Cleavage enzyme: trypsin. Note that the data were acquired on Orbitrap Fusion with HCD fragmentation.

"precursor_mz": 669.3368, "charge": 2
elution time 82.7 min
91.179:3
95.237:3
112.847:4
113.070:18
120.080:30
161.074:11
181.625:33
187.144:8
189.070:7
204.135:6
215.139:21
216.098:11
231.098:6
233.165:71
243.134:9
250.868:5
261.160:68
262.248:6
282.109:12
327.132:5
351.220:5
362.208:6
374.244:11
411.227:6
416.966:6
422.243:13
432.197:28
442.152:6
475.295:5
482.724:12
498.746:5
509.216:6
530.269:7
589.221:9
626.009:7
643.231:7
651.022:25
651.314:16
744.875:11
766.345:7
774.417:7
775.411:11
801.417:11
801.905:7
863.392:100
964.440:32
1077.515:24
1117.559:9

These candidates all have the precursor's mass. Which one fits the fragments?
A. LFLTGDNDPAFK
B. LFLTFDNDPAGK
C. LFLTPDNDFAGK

Answer: C
The matched b and y ions number 8 for A, 9 for B and 13 for C.

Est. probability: 0.99
What each peak is:
imm F: 120.080
int(LT-CO): 187.144
y2: 204.135
int(LT): 215.139
a2: 233.165
b2: 261.160
int(PDN): 327.132
int(FLT): 362.208
b3: 374.244
y4: 422.243
y8++: 432.197
b4: 475.295
y9++: 482.724
y10-H2O++: 530.269
y6: 651.314
y7: 766.345
b7: 801.417
y8: 863.392
y9: 964.440
y10: 1077.515